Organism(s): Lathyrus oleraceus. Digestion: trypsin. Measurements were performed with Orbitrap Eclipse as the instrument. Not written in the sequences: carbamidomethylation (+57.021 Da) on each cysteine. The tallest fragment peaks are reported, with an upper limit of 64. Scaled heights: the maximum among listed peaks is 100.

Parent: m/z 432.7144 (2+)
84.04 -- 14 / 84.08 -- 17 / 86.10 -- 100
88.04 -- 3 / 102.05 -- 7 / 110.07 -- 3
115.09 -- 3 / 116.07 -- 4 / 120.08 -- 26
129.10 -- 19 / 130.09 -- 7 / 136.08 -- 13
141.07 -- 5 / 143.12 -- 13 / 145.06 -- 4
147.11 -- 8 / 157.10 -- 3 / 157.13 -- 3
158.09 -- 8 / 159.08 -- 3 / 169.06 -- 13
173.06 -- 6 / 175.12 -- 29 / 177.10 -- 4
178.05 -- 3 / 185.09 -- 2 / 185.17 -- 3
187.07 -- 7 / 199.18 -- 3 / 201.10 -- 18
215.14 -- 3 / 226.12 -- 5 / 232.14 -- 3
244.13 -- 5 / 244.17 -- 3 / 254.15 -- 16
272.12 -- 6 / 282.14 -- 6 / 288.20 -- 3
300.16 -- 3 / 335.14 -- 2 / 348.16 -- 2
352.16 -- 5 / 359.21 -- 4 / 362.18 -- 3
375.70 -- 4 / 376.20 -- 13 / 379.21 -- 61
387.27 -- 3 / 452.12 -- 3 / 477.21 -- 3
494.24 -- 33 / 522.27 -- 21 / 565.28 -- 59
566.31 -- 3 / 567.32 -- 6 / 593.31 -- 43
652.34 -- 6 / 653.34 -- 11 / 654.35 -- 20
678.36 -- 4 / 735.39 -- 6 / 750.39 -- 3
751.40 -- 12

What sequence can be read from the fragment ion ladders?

The neutral mass is 863.414 Da for the 2+ precursor at m/z 432.7144.

Starting from water plus a proton (19.018), the y series reads from the C-terminus:
y1 175.12: +156.10 = R
y3 379.21: +204.09 = a gap consistent with F + G
y4 494.24: +115.03 = D
y5 565.28: +71.04 = A
y6 678.36: +113.08 = L/I
y7 735.39: +57.03 = G
Final y -> MH+: 129.03 = E

The b ladder begins at 1.007 (a proton) and is read from the N-terminus:
b? 187.07: +186.06 = a gap consistent with W, or A + D, or E + G
b? 300.16: +113.09 = L/I

Reading, N- to C-terminus: EGLAD[204.09 Da]R (unresolved stretches are given as masses). Any L could be I.

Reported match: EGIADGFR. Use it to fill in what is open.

GF weighs 204.090, for the gap of 204.09.
Peptide mass: 863.414 Da (calculated).

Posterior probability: 0.99
Annotation:
84.04	E-H2O immonium
86.10	L/I immonium
88.04	D immonium
102.05	a1
120.08	F immonium
145.06	internal DG-CO
158.09	y1-NH3
159.08	a2
169.06	b2-H2O
173.06	internal DG
175.12	y1
187.07	b2
282.14	b3-H2O
300.16	b3
362.18	y3-NH3
379.21	y3
477.21	y4-NH3
494.24	y4
565.28	y5
678.36	y6
735.39	y7